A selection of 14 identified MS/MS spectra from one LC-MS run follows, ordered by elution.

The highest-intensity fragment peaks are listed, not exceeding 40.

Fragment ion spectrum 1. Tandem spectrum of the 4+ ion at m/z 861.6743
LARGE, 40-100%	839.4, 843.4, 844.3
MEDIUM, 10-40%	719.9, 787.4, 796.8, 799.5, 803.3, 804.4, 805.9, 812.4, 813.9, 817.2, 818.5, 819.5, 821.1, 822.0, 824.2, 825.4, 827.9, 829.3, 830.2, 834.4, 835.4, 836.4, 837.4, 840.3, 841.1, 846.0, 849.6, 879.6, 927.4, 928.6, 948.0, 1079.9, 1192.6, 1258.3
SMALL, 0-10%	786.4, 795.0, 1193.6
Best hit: QSFLLDKPQDLSISIFSCDPDFEVKTEGER, 90%
Source protein: Metastasis-associated in colon cancer protein 1 (MACC1, Q6ZN28); Organism: Homo sapiens
Peak annotations: y(7) at 818.5 | y(22)++ at 1258.3 | y(22)+++ at 839.4 | b(15)++ at 843.4 | y(16)-H2O++ at 927.4 | b(15)-H2O++ at 834.4

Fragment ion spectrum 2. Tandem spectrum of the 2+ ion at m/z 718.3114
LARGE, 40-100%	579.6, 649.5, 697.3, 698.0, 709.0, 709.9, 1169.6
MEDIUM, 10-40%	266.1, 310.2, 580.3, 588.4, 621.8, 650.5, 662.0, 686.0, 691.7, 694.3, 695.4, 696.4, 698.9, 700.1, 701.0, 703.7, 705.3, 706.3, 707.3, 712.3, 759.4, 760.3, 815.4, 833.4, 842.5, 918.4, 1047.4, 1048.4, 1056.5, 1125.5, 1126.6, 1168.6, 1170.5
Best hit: LFQECCPHSTDR, 90%
Source protein: Heterogeneous nuclear ribonucleoprotein K (HNRNPK, P61978); Organism: Homo sapiens
Peak annotations: y(6) at 712.3 | y(7) at 815.4 | y(8) at 918.4 | y(9) at 1047.4 | y(10)++ at 588.4 | y(11)++ at 662.0 | y(6)-H2O at 694.3 | b(6)-H2O at 706.3 | precursor-H2O++ at 709.0 | y(9) 13C at 1048.4

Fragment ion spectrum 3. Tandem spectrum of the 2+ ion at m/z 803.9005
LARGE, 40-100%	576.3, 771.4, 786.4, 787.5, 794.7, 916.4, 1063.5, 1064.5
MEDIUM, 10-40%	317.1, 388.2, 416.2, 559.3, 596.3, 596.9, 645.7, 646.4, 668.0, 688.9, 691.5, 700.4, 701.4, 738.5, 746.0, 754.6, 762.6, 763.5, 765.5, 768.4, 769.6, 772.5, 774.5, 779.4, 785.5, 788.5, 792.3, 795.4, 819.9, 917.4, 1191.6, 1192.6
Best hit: GCGVVKFESPEVAER, 90%
Source protein: Heterogeneous nuclear ribonucleoprotein M (HNRNPM, P52272); Organism: Homo sapiens
Peak annotations: y(6) at 700.4 | y(7) at 787.5 | y(8) at 916.4 | y(9) at 1063.5 | y(10) at 1191.6 | y(10)++ at 596.3 | b(4) at 317.1 | b(5) at 416.2 | b(7) at 691.5 | a(5) at 388.2 | precursor-H2O++ at 794.7 | y(7) 13C at 788.5 | y(8) 13C at 917.4 | y(9) 13C at 1064.5 | y(10) 13C at 1192.6

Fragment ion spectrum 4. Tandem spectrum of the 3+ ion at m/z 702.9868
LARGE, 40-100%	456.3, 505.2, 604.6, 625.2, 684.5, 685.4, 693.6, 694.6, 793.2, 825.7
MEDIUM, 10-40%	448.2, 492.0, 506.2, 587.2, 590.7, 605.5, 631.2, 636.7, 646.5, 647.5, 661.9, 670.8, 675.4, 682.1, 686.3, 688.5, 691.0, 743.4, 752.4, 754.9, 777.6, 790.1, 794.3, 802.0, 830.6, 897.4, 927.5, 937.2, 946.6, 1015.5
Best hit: SEPSGEINIDSSGETVGSGER, 90%
PTMs: none; Formula: C83H135N25O39; Monoisotopic mass: 2105.9349 Da; Precursor error: +1.7 ppm; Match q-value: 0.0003; Source protein: Condensin-2 complex subunit D3 (NCAPD3, P42695); Organism: Homo sapiens
Peak annotations: y(4) at 448.2 | y(5) at 505.2 | y(12)++ at 590.7 | y(13)++ at 647.5 | y(16)++ at 825.7 | y(18)++ at 897.4 | b(6) at 587.2 | b(9) at 927.5 | b(16)++ at 802.0 | b(17)++ at 830.6 | b(15)-H2O++ at 743.4 | b(16)-H2O++ at 793.2 | y(5) 13C at 506.2

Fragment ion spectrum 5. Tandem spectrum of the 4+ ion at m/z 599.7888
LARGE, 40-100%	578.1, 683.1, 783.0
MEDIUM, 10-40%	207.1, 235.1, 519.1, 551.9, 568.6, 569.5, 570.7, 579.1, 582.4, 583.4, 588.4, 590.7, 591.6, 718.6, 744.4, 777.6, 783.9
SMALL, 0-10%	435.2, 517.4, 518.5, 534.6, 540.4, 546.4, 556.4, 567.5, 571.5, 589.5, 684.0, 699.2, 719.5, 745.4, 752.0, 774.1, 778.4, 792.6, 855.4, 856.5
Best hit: HIDCAHVYQNENEVGVAIQEK, 90%
Source protein: Aldo-keto reductase family 1 member B1 (AKR1B1, P15121); Organism: Homo sapiens
Peak annotations: y(4) at 517.4 | y(5) at 588.4 | y(7) at 744.4 | b(4)++ at 235.1 | b(5) at 540.4 | b(10)++ at 591.6 | b(13)++ at 777.6 | b(14)+++ at 551.9 | b(15)++ at 855.4 | b(10)-H2O++ at 582.4 | y(5) 13C at 589.5 | y(7) 13C at 745.4

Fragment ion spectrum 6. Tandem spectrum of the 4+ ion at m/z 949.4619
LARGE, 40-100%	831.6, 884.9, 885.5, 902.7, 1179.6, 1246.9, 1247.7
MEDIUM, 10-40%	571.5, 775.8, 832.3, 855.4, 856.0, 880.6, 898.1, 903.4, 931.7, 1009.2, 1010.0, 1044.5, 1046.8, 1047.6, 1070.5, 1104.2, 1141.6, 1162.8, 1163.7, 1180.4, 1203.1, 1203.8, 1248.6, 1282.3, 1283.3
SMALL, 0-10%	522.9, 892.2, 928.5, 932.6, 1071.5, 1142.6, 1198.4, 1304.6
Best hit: STAPETAIECTQAPAPASEDEKVVVEPPEGEEKVEK, 90%
Source protein: Chromodomain-helicase-DNA-binding protein 4 (CHD4, Q14839); Organism: Homo sapiens
Peak annotations: y(9) at 1044.5 | y(9)++ at 522.9 | y(10) at 1141.6 | y(10)++ at 571.5 | y(21)++ at 1162.8 | y(21)+++ at 775.8 | y(22)++ at 1198.4 | y(23)++ at 1246.9 | y(23)+++ at 831.6 | y(24)++ at 1282.3 | y(25)+++ at 898.1 | y(26)+++ at 931.7 | y(28)+++ at 1009.2 | y(29)+++ at 1046.8 | y(30)+++ at 1070.5 | y(33)+++ at 1179.6 | y(34)+++ at 1203.1 | b(19)++ at 928.5 | y(24)+++ or b(18)-H2O++ at 855.4 | y(31)+++ or b(11) at 1104.2 | y(10) 13C at 1142.6

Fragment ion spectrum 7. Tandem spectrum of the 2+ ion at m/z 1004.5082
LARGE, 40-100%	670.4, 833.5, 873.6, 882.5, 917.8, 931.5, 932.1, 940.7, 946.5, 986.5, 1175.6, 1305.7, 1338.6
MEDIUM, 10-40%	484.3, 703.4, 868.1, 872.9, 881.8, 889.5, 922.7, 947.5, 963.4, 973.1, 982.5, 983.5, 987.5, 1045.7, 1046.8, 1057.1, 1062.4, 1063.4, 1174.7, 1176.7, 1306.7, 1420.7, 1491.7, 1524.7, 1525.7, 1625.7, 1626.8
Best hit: KGPSFADMEVLYWTHVK, 99%
PTMs: none; Formula: C94H138N22O25S; Monoisotopic mass: 2006.9924 Da; Precursor error: +4.7 ppm; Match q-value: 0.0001; Source protein: Condensin-2 complex subunit H2 (NCAPH2, Q6IBW4); Organism: Homo sapiens
Peak annotations: y(4) at 484.3 | y(5) at 670.4 | y(6) at 833.5 | y(7) at 946.5 | y(8) at 1045.7 | y(9) at 1174.7 | y(10) at 1305.7 | y(11) at 1420.7 | y(12) at 1491.7 | y(16)++ at 940.7 | b(7) at 703.4 | b(9) at 963.4 | b(10) at 1062.4 | b(11) at 1175.6 | b(12) at 1338.6 | b(13) at 1524.7 | b(14) at 1625.7 | b(16)++ or y(16)-H2O++ at 931.5 | y(7) 13C at 947.5 | y(8) 13C at 1046.8 | b(11) 13C at 1176.7 | y(10) 13C at 1306.7 | b(13) 13C at 1525.7 | b(14) 13C at 1626.8

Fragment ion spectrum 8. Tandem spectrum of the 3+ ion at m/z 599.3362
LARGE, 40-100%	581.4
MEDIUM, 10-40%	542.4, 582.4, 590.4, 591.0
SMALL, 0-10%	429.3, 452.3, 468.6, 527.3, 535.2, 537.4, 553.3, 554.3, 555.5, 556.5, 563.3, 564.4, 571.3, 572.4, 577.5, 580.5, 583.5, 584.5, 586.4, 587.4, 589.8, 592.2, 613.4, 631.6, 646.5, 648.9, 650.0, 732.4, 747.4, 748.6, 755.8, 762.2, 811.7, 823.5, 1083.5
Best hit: WAELLPLLQQCQVVR, 90%
Source protein: Ribonuclease inhibitor (RNH1, P13489); Organism: Homo sapiens
Peak annotations: y(6) at 732.4 | b(5) at 613.4 | b(7) at 823.5

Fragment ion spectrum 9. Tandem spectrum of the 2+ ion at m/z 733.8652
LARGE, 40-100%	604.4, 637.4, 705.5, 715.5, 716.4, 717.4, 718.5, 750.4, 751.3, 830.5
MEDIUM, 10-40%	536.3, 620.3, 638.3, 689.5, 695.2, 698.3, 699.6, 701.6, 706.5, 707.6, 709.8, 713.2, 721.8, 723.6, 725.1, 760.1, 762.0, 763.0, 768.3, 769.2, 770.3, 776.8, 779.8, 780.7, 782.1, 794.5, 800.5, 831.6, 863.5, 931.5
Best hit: DLFDLILTCEER, 90%
Source protein: RNA polymerase II subunit A C-terminal domain phosphatase SSU72 (SSU72, Q9NP77); Organism: Homo sapiens
Peak annotations: y(4) at 536.3 | y(5) at 637.4 | y(6) at 750.4 | y(7) at 863.5 | b(5) at 604.4 | b(7) at 830.5 | b(8) at 931.5 | precursor-H2O++ at 725.1 | y(5) 13C at 638.3 | y(6) 13C at 751.3 | b(7) 13C at 831.6

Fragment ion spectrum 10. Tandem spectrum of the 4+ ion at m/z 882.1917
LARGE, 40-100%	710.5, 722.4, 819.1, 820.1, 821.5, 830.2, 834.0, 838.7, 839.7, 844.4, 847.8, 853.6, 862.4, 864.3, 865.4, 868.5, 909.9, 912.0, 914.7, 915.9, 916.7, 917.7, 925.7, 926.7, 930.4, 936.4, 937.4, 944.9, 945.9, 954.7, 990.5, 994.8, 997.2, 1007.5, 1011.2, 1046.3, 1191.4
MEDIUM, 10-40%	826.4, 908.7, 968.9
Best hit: SMLASLQLANDYTVEITQQPGLEMAVDTMSLR, 90%
PTMs: none; Formula: C150H249N39O52S3; Monoisotopic mass: 3524.7201 Da; Precursor error: +5.0 ppm; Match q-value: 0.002; Source protein: Condensin-2 complex subunit H2 (NCAPH2, Q6IBW4); Organism: Homo sapiens
Peak annotations: y(6) at 722.4 | y(7) at 821.5 | y(17)++ at 945.9 | b(8) at 844.4

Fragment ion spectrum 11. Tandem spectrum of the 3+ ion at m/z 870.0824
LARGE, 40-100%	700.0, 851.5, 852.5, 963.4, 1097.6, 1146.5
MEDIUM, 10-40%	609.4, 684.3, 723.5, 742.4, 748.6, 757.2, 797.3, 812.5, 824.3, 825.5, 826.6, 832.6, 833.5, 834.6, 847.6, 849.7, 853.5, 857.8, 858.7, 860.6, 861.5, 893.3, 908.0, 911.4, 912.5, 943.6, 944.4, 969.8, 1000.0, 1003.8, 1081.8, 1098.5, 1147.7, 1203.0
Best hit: NSIENIANETVNVLWNICECSSR, 90%
Source protein: HEAT repeat-containing protein 3 (HEATR3, Q7Z4Q2); Organism: Homo sapiens
Peak annotations: y(6) at 684.3 | y(7) at 797.3 | y(8) at 911.4 | y(9) at 1097.6 | y(14)++ at 812.5 | y(17)++ at 969.8 | b(7) at 742.4 | b(13)++ at 700.0 | b(15)++ at 849.7 | b(17)++ at 963.4 | y(8) 13C at 912.5 | y(9) 13C at 1098.5

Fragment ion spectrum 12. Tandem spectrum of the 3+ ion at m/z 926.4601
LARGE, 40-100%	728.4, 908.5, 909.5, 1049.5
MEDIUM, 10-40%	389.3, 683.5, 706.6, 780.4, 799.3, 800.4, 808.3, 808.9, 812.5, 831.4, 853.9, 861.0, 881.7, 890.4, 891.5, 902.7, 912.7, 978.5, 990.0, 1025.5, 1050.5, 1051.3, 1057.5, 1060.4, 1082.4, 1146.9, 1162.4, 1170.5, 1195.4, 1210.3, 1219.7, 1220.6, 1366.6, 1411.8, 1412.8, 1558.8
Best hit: [+42.0106]-SASAQQLAEELQIFGLDCEEALIEK, 90%
Source protein: DNA polymerase alpha subunit B (POLA2, Q14181); Organism: Homo sapiens
Peak annotations: y(3) at 389.3 | y(7) at 831.4 | y(9) at 1049.5 | y(10) at 1162.4 | y(11) at 1219.7 | y(12) at 1366.6 | y(15)++ at 861.0 | y(17)++ at 990.0 | y(18)++ at 1025.5 | y(19)++ at 1082.4 | y(21)++ at 1210.3 | b(7) at 728.4 | b(8) at 799.3 | b(10) at 1057.5 | b(11) at 1170.5 | b(13) at 1411.8 | b(13)++ at 706.6 | b(14) at 1558.8 | b(15)++ at 808.9 | b(22)++ at 1195.4 | b(8) 13C at 800.4 | y(9) 13C at 1050.5 | y(11) 13C at 1220.6 | b(13) 13C at 1412.8

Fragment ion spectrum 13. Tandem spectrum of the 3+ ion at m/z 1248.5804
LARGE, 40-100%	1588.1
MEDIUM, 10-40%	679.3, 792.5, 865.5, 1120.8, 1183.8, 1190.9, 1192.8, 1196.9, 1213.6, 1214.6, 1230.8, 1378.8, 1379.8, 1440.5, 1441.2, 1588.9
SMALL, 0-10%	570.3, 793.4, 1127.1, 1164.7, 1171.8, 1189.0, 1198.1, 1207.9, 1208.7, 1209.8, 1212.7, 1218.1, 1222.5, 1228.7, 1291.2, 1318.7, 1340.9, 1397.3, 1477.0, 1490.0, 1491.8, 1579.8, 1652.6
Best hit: [-17.0265]-QSELEPVVSLVDVLEEDEELENEACAVLGGSDSEK, 90%
Source protein: Putative E3 ubiquitin-protein ligase UBR7 (UBR7, Q8N806); Organism: Homo sapiens
Peak annotations: y(7) at 679.3 | y(8) at 792.5 | y(21)++ at 1127.1 | y(22)++ at 1183.8 | y(27)++ at 1440.5 | y(28)++ at 1490.0 | y(30)++ at 1588.1 | y(31)++ at 1652.6 | b(5) at 570.3 | b(8) at 865.5 | b(11) at 1164.7 | b(13) at 1378.8 | b(14) at 1491.8 | b(27)++ at 1477.0 | y(8) 13C at 793.4

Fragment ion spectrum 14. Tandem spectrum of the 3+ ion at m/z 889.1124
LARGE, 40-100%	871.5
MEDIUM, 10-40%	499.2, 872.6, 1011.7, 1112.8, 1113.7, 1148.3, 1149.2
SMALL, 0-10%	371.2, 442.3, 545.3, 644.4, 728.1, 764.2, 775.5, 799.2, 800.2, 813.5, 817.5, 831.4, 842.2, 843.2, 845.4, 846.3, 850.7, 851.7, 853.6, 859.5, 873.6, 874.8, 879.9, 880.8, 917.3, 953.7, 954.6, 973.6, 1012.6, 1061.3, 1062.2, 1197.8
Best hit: [+42.0106]-SAAVACVDYFAADVLMAISSGAVVHR, 90%
Source protein: Krueppel-like factor 16 (KLF16, Q9BXK1); Organism: Homo sapiens
Peak annotations: y(10)++ at 499.2 | y(14)++ at 728.1 | y(16)++ at 799.2 | y(19)++ at 1011.7 | y(20)++ at 1061.3 | y(21)++ at 1112.8 | y(22)++ at 1148.3 | y(23)++ at 1197.8 | b(4) at 371.2 | b(5) at 442.3 | b(6) at 545.3 | b(7) at 644.4

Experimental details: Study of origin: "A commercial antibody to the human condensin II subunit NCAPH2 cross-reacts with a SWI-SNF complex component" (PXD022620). The sample analysed here came from Homo sapiens. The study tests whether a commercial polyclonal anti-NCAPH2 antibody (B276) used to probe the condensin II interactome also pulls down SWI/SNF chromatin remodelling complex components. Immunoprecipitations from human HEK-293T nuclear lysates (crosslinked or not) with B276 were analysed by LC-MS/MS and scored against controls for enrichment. Recorded for this sample: extract: on-bead tryptic digest of immunoprecipitate; method: Orbitrap Fusion Lumos, 50 cm C18 column. Enzyme used for proteolysis: trypsin. The technique used to fragment the peptides was CID. Fragment tolerance: 0.5 m/z.